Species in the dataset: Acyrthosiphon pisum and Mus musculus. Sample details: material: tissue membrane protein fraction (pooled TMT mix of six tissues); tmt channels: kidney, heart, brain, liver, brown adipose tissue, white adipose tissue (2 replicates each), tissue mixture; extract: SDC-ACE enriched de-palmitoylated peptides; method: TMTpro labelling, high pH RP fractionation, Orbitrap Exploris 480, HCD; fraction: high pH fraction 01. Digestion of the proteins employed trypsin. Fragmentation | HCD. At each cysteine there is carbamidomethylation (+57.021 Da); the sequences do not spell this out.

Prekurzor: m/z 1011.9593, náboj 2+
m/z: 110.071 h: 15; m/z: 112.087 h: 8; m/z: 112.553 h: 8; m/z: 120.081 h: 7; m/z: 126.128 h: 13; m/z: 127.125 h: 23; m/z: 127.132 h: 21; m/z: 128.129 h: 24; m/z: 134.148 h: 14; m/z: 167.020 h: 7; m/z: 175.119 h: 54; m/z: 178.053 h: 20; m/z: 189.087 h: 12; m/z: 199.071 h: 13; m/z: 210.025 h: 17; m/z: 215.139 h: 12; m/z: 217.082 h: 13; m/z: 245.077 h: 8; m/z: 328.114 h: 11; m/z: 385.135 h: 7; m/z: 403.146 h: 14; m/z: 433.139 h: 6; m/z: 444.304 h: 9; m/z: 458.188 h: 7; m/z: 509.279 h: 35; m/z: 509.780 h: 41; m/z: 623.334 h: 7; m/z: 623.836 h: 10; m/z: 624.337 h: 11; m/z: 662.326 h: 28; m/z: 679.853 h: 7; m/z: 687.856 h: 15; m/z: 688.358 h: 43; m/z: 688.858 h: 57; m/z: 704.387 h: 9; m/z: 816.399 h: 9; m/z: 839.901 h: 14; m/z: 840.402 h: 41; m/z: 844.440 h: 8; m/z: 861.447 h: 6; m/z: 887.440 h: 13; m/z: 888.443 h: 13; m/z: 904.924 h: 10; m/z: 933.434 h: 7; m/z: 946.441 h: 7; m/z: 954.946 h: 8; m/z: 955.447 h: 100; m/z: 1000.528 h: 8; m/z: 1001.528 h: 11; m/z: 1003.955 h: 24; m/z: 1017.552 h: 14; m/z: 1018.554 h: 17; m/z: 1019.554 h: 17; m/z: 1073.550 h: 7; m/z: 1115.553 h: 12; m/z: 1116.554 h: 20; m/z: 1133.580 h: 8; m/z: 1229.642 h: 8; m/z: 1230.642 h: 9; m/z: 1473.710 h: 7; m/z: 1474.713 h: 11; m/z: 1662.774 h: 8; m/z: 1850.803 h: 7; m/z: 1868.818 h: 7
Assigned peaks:
m/z 175.12: y1+
m/z 444.30: y3+
m/z 704.39: y5+
m/z 1017.55: y8+
m/z 509.28: y8++
m/z 623.33: y10++
m/z 687.86: y11++
m/z 217.08: b2+
m/z 403.15: b4+
m/z 816.40: y6-NH3+
m/z 887.44: y7-NH3+
m/z 1000.53: y8-NH3+
m/z 1115.55: y9-NH3+
m/z 199.07: b2-H2O+
m/z 328.11: b3-H2O+
m/z 385.14: b4-H2O+
m/z 189.09: a2+
m/z 433.14: int. EGMD
m/z 112.09: immonium R-NH3
m/z 509.78: y8++ M+1
m/z 623.84: y10++ M+1
m/z 624.34: y10++ M+2
m/z 888.44: y7-NH3+ M+1
m/z 1018.55: y8+ M+1
m/z 1019.55: y8+ M+2
Match: DTEGMDEIDLAEMELRR
ID confidence: very strong, 99%
Mods: none
Bond coverage: 8 of 16
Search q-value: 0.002
From protein: Plasma membrane calcium-transporting ATPase 4 (Atp2b4, Q6Q477)
Location: 1073-1089
Order not shown by the fragments: D1-T2, E3-G4, M5-D6, I8-D9, L10-E12, M13-E14, L15-R16